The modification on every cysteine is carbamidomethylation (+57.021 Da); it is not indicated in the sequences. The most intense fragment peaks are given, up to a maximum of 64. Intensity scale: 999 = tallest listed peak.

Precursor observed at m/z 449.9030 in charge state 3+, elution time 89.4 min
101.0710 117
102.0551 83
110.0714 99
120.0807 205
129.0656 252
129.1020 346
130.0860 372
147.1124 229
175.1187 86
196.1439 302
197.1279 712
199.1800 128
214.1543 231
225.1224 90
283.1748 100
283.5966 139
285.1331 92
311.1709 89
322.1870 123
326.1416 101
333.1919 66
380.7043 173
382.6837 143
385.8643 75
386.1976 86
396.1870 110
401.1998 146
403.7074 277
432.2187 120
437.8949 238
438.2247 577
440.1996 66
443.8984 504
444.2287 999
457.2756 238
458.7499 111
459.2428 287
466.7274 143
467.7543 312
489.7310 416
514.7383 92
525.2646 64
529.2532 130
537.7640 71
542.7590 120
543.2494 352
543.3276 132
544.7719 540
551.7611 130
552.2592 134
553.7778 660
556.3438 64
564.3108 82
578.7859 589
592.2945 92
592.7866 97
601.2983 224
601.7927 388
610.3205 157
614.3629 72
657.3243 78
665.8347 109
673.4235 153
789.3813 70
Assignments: 101.0710 [a1], 129.1020 [y1-H2O], 130.0860 [y1-NH3], 147.1124 [y1], 214.1543 [a2], 225.1224 [b2-NH3], 311.1709 [int(VPGG)], 443.8984 [parent-H2O+++], 444.2287 [parent-NH3+++], 457.2756 [y5], 525.2646 [y10++], 544.7719 [y11-H2O++], 553.7778 [y11++], 556.3438 [y6], 610.3205 [y12++]
Putative peptide: QIGDNLIVPGGVK, carrying a calcium ion in place of two protons (+37.947 Da) at an undetermined site
Conf.: 90%
Protein match: Dihydropyrimidinase-related protein 3 (Dpysl3, Q62188)
Position in protein: 44-56
Species: Mus musculus
Observed mass: 1346.687 Da

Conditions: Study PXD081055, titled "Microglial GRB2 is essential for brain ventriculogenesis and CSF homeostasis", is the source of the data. Species sampled: Mus musculus. Peptides were produced with trypsin as the protease. Instrument used: Q Exactive Plus. Fragmentation used: HCD.